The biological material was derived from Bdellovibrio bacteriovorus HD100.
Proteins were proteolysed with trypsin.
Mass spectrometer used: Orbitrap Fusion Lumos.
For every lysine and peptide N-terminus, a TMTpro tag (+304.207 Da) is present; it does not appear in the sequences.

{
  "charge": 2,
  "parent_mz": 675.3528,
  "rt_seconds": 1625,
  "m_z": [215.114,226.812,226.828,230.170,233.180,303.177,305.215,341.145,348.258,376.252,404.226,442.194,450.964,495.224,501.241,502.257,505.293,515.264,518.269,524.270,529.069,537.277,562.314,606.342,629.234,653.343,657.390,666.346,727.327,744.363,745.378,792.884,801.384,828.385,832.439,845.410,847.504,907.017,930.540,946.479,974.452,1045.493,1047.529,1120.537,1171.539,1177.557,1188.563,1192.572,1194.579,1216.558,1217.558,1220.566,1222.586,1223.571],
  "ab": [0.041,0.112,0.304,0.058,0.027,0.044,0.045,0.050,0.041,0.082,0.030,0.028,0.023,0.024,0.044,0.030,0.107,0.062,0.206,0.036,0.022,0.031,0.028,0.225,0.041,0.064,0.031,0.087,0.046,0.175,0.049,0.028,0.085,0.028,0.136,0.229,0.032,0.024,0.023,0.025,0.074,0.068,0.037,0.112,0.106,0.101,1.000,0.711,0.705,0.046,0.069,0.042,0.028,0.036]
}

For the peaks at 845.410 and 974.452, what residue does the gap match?
It works out to 129.042, which fits glutamate (E) (residue mass 129.043).

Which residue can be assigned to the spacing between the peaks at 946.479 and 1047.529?
The difference is 101.050, which corresponds to threonine (T), residue mass 101.048.

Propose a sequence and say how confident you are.
1) AETPENTAGR	99%

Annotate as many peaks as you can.
845.410 (y8), 606.342 (b3), 518.269 (y5), 744.363 (y7), 832.439 (b5), 505.293 (b2), 666.346 (precursor-H2O(2+)), 376.252 (b1), 974.452 (y9), 341.145 (PEN internal), 305.215 (tag ion), 303.177 (y3), 501.241 (y5-NH3), 215.114 (y2-NH3), 348.258 (a1), 1047.529 (b7), 404.226 (y4), 442.194 (TPEN internal), 828.385 (y8-NH3), 946.479 (b6)